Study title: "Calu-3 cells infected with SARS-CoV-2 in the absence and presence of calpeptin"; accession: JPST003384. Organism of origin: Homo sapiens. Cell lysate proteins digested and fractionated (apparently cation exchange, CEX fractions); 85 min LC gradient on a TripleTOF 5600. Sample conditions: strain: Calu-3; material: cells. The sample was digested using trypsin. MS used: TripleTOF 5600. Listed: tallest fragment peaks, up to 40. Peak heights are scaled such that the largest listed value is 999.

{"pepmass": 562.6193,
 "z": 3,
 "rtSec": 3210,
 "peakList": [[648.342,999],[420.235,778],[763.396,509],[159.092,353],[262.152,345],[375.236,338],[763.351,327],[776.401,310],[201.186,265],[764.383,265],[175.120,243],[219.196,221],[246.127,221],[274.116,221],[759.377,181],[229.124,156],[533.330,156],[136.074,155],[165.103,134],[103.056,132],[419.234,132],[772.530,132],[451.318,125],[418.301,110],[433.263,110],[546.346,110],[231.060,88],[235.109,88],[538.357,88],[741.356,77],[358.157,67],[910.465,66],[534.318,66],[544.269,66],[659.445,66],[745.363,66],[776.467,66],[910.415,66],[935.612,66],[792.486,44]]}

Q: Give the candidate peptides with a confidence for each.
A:
- (itraq8)-DLDDFQSWLSR	0.99

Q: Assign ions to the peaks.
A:
  175.120 y1
  262.152 y2
  375.236 y3
  776.401 y6
  420.235 b1
  533.330 b2
  648.342 b3
  759.377 y6-NH3
  745.363 b4-H2O
  231.060 internal-DD
  159.092 immonium W

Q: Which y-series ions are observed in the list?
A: y1, y2, y3 and y6.

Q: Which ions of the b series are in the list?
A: b1, b2 and b3.

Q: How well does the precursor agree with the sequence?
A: Expected m/z 562.6194; deviation -0.2 ppm.

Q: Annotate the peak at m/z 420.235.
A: The signal at m/z 420.235 is annotated b1: the first residue (D), charge 1+.